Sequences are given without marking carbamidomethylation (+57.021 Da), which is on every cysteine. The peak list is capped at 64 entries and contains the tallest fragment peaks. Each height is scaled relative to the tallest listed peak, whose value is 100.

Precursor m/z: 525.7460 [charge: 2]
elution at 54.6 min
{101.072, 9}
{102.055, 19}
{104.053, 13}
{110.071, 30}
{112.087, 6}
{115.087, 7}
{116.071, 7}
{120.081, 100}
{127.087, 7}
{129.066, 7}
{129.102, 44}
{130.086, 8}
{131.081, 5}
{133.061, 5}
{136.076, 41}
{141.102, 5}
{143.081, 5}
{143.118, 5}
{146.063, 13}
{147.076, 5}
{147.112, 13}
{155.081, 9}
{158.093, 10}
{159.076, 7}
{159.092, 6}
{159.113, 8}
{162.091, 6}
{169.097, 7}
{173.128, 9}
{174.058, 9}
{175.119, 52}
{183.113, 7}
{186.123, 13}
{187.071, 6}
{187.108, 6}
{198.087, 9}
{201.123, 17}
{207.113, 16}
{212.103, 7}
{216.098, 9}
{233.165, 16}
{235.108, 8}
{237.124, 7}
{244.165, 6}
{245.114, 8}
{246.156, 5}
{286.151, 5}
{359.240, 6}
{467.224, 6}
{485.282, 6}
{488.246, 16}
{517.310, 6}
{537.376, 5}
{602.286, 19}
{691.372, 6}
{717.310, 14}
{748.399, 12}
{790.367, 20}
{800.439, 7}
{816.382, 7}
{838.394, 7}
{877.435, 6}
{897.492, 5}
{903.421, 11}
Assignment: (+42.01)-MEGSSSAIAR, probability 99%
Formula: C41H71N13O17S
Monoisotopic mass: 1049.4812 Da
Mass error: -3.5 ppm
Bond coverage: 7 of 9
From protein: COP9 signalosome complex subunit 5a (CSN5A, Q8LAZ7)
Location: 1-10
Measured neutral mass: 1049.477 Da
Order taken from the database: S6-A7
Peak assignments: 175.119 = y1+, 102.055 = Imm-E, 146.063 = a1+, 104.053 = Imm-M, 748.399 = y8+, 158.093 = y1-NH3+, 174.058 = b1+, 517.310 = y5+, 691.372 = y7+, 112.087 = Imm-R-NH3, 359.240 = y3+, 877.435 = y9+, 246.156 = y2+

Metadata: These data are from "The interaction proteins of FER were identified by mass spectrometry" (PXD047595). Sampled organism(s): Arabidopsis thaliana. Conditions of this sample: genotype: FER-GFP transgenic; treatment: FER-GFP pull-down. Enzyme: trypsin. Acquisition details: instrument Q Exactive Plus, fragmentation HCD.